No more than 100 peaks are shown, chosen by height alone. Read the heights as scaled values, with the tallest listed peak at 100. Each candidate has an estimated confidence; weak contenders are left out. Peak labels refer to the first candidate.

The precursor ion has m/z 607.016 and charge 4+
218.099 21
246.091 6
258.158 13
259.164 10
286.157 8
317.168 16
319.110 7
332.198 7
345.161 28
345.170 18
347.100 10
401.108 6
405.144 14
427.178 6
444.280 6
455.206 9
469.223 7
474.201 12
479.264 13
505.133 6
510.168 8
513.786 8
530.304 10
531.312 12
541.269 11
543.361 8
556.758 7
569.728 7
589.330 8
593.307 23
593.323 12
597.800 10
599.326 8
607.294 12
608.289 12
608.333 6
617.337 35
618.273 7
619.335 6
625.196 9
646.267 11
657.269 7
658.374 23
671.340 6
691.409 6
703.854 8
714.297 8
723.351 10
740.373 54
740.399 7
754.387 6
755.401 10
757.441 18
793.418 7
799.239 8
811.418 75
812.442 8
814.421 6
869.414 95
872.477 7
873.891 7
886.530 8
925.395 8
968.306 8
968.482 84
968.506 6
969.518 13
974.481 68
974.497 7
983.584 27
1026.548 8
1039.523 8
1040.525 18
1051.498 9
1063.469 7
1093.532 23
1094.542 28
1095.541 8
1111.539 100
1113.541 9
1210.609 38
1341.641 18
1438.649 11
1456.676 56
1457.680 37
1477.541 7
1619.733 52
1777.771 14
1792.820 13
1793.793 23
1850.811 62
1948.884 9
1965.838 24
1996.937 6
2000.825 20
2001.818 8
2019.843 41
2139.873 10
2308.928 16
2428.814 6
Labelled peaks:
- 530.304: y4
- 617.337: y5
- 754.387: y6
- 811.418: y7
- 974.481: y8
- 1111.539: y9
- 1210.609: y10
- 1341.641: y11
- 1456.676: y12
- 1619.733: y13
- 1793.793: y14
- 1850.811: y15
- 1965.838: y16
- 2139.873: y17
- 286.157: b2
- 599.326: y5-H2O
- 1093.532: y9-H2O
- 2308.928: y18-NH3
- 258.158: a2
- 347.100: int C[Propionamide]DG
- 510.168: int DGC[Propionamide]Y
- 1094.542: y9-H2O M+1
- 1095.541: y9-H2O M+2
- 1457.680: y12 M+1
Best match: VWC[Propionamide]DGC[Propionamide]YDMVHYGHSNQLR (99%)
Share of listed intensity explained: 42% | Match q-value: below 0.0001 | Protein: Ethanolamine-phosphate cytidylyltransferase (PCYT2, Q99447) | Residues: 25-43 | Precursor neutral mass: 2424.035 Da

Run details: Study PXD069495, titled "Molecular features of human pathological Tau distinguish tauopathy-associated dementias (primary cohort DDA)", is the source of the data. Sample: Homo sapiens. Recorded for this sample: material: cerebral cortex; clinical group: chronic traumatic encephalopathy; extract: sarkosyl-insoluble fraction. enzyme=trypsin. Mass spectrometer: timsTOF Pro.